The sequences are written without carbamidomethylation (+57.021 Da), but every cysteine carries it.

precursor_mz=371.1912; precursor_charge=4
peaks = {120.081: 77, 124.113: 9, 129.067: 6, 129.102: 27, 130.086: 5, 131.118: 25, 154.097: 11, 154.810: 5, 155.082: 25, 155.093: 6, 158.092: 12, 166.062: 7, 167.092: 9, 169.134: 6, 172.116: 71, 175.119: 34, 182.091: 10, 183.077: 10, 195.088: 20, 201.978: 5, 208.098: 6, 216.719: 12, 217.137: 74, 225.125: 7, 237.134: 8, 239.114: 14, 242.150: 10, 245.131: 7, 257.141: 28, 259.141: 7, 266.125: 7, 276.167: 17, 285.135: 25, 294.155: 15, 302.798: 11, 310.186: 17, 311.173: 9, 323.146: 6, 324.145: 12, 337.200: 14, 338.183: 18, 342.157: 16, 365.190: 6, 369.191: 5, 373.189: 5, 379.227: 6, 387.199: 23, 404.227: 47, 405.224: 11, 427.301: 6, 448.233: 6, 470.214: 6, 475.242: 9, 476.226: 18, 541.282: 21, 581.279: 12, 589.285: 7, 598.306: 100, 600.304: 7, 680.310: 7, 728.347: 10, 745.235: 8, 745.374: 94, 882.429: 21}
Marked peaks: 175.119 [y1 +R]; 276.167 [y2 +T]; 404.227 [y3 +Q]; 541.282 [y4 +H]; 598.306 [y5 +G]; 745.374 [y6 +F]; 882.429 [y7 +H]; 245.131 [b2 +ML]; 373.189 [b3 +Q]; 369.191 [b7 2+]; 158.092 [y1-NH3]; 259.141 [y2-NH3]; 387.199 [y3-NH3]; 581.279 [y5-NH3]; 728.347 [y6-NH3]; 217.137 [a2]; 129.067 [AG internal]; 167.092 [GH-CO internal]; 195.088 [GH internal]; 237.134 [VH internal]; 242.150 [LQ internal]; 257.141 [HF-CO internal]; 266.125 [HQ internal]; 285.135 [HF internal]; 294.155 [GVH internal]; 323.146 [GHQ internal]; 342.157 [HFG internal]; 365.190 [AGVH internal]; 470.214 [FGHQ internal]; 120.081 [imm. F]
Candidates:
* MLQAGVHFGHQTR (99%)
Molecular formula: C64H100N22O17S; Theoretical neutral mass: 1480.7358 Da; Mass error: -0.0 ppm; Share of listed intensity explained: 63%; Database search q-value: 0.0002; Taxon: Proteus mirabilis; Peptide ends: one end was not made by the enzyme; Residues the ladder does not order: M1-L2, A4-V6

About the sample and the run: Species in the dataset: Candida albicans and Proteus mirabilis HI4320. Digestion was done with trypsin. Instrument: Q Exactive HF.